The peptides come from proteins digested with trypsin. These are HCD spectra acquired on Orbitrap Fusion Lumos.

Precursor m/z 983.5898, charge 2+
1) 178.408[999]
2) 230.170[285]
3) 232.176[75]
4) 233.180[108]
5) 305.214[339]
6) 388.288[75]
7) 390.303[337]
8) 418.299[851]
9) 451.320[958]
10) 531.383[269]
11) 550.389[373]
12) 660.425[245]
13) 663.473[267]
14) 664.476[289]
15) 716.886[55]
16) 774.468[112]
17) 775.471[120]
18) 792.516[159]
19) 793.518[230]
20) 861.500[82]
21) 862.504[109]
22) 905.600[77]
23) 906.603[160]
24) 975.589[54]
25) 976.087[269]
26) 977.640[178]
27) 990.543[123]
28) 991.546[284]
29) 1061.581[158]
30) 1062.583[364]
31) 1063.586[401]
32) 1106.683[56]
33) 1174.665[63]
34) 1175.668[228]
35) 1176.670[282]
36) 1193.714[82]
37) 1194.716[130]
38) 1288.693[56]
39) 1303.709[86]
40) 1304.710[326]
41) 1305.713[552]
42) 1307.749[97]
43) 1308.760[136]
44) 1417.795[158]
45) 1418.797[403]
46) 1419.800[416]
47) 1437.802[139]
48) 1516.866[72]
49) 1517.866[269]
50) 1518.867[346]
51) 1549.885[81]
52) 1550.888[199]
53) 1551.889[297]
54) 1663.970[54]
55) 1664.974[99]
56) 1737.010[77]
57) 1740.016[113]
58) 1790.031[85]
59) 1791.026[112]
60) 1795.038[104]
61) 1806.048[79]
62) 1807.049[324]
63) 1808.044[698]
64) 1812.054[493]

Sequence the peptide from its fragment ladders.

Precursor: m/z 983.5898; charge: 2+; neutral mass: 1965.165 Da.

y ions in order from the C-terminus, measured from water plus a proton (19.018):
y1 451.320: +432.302 = K(+304.21)
y2 550.389: +99.069 = V
y3 663.473: +113.084 = L/I
y4 792.516: +129.043 = E
y5 905.600: +113.084 = L/I
Step from the last y ion to MH+: 1060.57 = residues not identified by this step

b ladder from the N-terminus, baseline proton = 1.007:
b1 418.299: +417.292 = L/I with the terminal +304.21
b2 531.383: +113.084 = L/I
b3 660.425: +129.042 = E
b4 774.468: +114.043 = N
b5 861.500: +87.032 = S
b6 990.543: +129.043 = E
b7 1061.581: +71.038 = A
b8 1174.665: +113.084 = L/I
b9 1303.709: +129.044 = E
MH+ - H2O - last b ion: 644.45 = residues not identified by this step

Peptide matched to the spectrum: [TMTpro]-ILENSEALELVK[TMTpro], computed mass 1965.164 Da. These steps cannot tell L from I.

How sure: 99%
Fragment annotation: cleaved tag 305.214; a1 390.303; b1 418.299; y1 451.320; b2 531.383; y2 550.389; b3 660.425; y3 663.473; b4 774.468; y4 792.516; b5 861.500; y5 905.600; b6 990.543; b7 1061.581; b8 1174.665; b9 1303.709; y10-H2O 1417.795